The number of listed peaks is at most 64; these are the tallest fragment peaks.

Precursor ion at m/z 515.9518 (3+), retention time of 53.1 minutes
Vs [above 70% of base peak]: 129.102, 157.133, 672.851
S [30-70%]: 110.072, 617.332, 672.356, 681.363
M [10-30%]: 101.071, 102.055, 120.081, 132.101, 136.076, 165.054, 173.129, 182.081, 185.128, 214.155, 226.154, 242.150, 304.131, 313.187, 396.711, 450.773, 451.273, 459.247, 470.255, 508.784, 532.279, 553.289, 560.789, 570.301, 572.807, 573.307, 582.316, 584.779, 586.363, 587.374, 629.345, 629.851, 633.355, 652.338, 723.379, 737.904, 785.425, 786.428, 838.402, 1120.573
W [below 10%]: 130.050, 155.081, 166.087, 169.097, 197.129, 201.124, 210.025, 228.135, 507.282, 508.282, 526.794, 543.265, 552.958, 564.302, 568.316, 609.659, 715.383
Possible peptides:
1) ALQLGPKDASRQVY | 99%
Mods: none | Error: +1.6 ppm | Bond coverage: 10 of 13 | Source protein: Metalloreductase STEAP2 (STEAP2, Q8NFT2) | Taxon: Homo sapiens | Measured neutral mass: 1544.834 Da | Order not shown by the fragments: P6-K7, S10-Q12
Peaks accounted for:
182.081,y1
652.338,y5
723.379,y6
838.402,y7
532.279,y9(2+)
1120.573,y10
560.789,y10(2+)
617.332,y11(2+)
681.363,y12(2+)
737.904,y13(2+)
185.128,b2
313.187,b3
633.355,b12(2+)
672.356,y12-H2O(2+)
672.851,y12-NH3(2+)
157.133,a2
155.081,internal GP
214.155,internal LQ-CO
226.154,internal PK
228.135,internal QV
242.150,internal LQ
101.071,immonium Q
136.076,immonium Y

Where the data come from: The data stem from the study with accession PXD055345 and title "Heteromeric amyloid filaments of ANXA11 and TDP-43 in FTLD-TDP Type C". Taxonomy: Homo sapiens. The digestion used chymotrypsin. Spectra were acquired by HCD fragmentation; the instrument was Q Exactive Plus.